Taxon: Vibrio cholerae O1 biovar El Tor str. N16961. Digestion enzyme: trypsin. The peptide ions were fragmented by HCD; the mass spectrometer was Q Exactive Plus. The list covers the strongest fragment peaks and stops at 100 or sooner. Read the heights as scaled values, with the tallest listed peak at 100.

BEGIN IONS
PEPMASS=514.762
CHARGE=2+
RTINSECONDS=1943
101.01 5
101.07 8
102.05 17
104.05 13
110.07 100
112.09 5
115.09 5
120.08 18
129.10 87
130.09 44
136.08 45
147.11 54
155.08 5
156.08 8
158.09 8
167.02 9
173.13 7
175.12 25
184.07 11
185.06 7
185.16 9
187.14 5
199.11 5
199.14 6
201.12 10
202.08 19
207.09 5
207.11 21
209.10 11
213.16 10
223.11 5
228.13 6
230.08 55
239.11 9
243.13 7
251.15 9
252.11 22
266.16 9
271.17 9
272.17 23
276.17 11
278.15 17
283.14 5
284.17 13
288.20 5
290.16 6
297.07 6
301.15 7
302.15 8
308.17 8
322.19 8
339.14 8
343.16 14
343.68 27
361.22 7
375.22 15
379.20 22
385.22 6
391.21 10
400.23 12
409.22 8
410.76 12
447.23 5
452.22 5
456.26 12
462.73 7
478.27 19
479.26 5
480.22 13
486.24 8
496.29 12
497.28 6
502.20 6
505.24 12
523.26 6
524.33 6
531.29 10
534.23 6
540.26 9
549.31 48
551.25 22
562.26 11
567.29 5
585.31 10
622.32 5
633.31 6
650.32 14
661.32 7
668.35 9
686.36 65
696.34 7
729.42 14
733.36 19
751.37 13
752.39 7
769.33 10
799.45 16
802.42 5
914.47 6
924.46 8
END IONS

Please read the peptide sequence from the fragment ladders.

The precursor has m/z 514.762 and charge 2+, which gives a neutral mass of 1027.509 Da.

Here is the y series, read from the C-terminus and starting from water plus a proton (19.018):
y1 147.11: +128.09 = K
y2 278.15: +131.04 = M
y3 379.20: +101.05 = T
y4 478.27: +99.07 = V
y5 549.31: +71.04 = A
y6 686.36: +137.05 = H
y7 799.45: +113.09 = L/I
y8 914.47: +115.02 = D
From the last y ion to the whole peptide (MH+): 114.05 = N

For the b series, read from the N-terminus and start from a proton (1.007):
b2 230.08: +229.07 = a gap that fits D + N (order open)
b3 343.16: +113.08 = L/I
b4 480.22: +137.06 = H
b5 551.25: +71.03 = A
b6 650.32: +99.07 = V
b7 751.37: +101.05 = T
Delta (MH+ - H2O - last b): 259.14 = a gap that fits K + M (order open)

Peptide matched to the spectrum: NDIHAVTMK, computed mass 1027.512 Da. The steps do not tell L from I, so the letters chosen there are not shown by the ladders.

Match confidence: confident
Explained peaks: imm M at 104.05; imm H at 110.07; y1-H2O at 129.10; y1-NH3 at 130.09; y1 at 147.11; internal VT-CO at 173.13; internal VT at 201.12; a2 at 202.08; internal HA at 209.10; b2 at 230.08; internal IH at 251.15; y2 at 278.15; internal HAV at 308.17; internal IHA at 322.19; b3 at 343.16; y6(2+) at 343.68; y3 at 379.20; y7(2+) at 400.23; internal HAVT at 409.22; a4 at 452.22; y4 at 478.27; b4 at 480.22; a5 at 523.26; y5-H2O at 531.29; b5-NH3 at 534.23; y5 at 549.31; b5 at 551.25; b6 at 650.32; y6-H2O at 668.35; y6 at 686.36; b7-H2O at 733.36; b7 at 751.37; y7 at 799.45; y8 at 914.47